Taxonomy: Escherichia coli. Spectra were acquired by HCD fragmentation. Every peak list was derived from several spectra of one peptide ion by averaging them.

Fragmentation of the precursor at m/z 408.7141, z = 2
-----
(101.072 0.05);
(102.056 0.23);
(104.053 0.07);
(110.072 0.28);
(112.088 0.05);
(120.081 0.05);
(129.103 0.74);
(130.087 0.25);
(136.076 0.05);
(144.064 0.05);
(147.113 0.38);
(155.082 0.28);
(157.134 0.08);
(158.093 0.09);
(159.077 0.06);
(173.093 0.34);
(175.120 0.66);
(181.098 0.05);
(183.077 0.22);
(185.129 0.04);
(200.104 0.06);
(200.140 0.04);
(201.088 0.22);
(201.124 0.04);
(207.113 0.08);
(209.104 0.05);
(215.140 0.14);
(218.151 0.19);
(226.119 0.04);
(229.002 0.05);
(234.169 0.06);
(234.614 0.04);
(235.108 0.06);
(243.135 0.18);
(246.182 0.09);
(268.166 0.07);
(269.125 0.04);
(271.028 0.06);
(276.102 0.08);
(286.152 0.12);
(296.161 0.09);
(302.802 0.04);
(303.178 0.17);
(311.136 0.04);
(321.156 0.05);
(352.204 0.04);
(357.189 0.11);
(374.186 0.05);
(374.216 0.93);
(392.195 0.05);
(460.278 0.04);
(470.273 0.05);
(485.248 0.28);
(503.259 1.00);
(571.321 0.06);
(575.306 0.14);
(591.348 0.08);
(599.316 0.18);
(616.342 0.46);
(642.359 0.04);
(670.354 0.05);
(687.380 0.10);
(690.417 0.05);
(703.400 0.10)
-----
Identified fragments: 175.120 [y1 +R], 303.178 [y2 +Q], 374.216 [y3 +A], 503.259 [y4 +E], 616.342 [y5 +L], 687.380 [y6 +A], 201.088 [b2 +EA], 158.093 [y1-NH3], 286.152 [y2-NH3], 357.189 [y3-NH3], 485.248 [y4-H2O], 599.316 [y5-NH3], 670.354 [y6-NH3], 183.077 [b2-H2O], 296.161 [b3-H2O], 102.056 [a1], 173.093 [a2], 157.134 [internal AL-CO], 185.129 [internal AL], 200.104 [internal AQ], 215.140 [internal LE-CO], 243.135 [internal LE], 101.072 [immonium Q], 112.088 [immonium R-NH3]
Peptide: EALEAQR, 99%
Mods: none; Molecular formula: C33H57N11O13; Matched intensity: 59%